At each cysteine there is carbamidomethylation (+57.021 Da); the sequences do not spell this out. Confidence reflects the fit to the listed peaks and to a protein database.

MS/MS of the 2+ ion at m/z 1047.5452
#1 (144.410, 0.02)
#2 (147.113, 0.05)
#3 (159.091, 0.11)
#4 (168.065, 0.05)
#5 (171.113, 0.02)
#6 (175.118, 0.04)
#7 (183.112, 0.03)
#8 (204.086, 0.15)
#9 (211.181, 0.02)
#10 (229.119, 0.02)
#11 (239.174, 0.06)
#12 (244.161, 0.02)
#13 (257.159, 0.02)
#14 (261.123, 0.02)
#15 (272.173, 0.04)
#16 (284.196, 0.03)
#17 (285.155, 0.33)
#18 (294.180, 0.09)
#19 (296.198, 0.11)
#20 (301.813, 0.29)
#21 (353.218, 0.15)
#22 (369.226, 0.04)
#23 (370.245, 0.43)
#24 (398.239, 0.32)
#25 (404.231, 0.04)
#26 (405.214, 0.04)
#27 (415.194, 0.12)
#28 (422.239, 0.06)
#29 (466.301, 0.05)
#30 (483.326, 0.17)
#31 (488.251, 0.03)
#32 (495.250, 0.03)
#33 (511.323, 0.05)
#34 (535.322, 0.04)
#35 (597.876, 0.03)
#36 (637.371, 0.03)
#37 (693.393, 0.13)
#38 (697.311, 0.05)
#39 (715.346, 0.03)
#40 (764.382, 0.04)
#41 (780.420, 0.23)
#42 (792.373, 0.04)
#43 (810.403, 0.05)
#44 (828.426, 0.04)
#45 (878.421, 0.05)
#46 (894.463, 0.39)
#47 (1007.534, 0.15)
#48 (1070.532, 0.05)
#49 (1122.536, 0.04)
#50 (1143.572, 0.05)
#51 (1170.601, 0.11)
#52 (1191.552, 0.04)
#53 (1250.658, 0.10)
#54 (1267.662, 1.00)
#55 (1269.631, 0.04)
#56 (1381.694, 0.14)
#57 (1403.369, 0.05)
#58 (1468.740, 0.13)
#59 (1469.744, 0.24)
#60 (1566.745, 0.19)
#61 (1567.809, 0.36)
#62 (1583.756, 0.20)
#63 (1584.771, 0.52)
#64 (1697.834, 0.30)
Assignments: 1267.662 y11 | 370.245 a5 | 894.463 y8 | 285.155 b4 | 398.239 b5 | 780.420 y7 | 1583.756 y14 | 1566.745 y14-NH3 | 483.326 a6 | 1007.534 y9 | 1381.694 y12 | 693.393 y6 | 1468.740 y13 | 1170.601 y10 | 294.180 y2 | 422.239 y3 | 511.323 b6 | 810.403 b9-NH3 | 147.113 y1 | 535.322 y4 | 404.231 y3-H2O | 405.214 y3-NH3 | 488.251 int NPYL | 284.196 int IGL | 257.159 a4 | 171.113 int GI | 229.119 int ID | 261.123 int PY
Likeliest peptide: GGIGLIDSNPYLNSGTLQFK, very strong
PTMs: none; Precursor mass error: -1.7 ppm; Explained intensity: 57%; Neutral mass: 2093.076 Da; Termini: one end was not made by the enzyme

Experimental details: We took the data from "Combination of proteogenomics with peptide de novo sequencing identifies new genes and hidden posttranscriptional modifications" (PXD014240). Taxon: Sordaria macrospora. Sample conditions: strain: R19027 (wild type); genotype: wild type; genome: PRJNA391581; material: mycelium; time: 7 days; medium: BMM liquid medium; method: trypsin digestion, pH 8. Digestion: trypsin.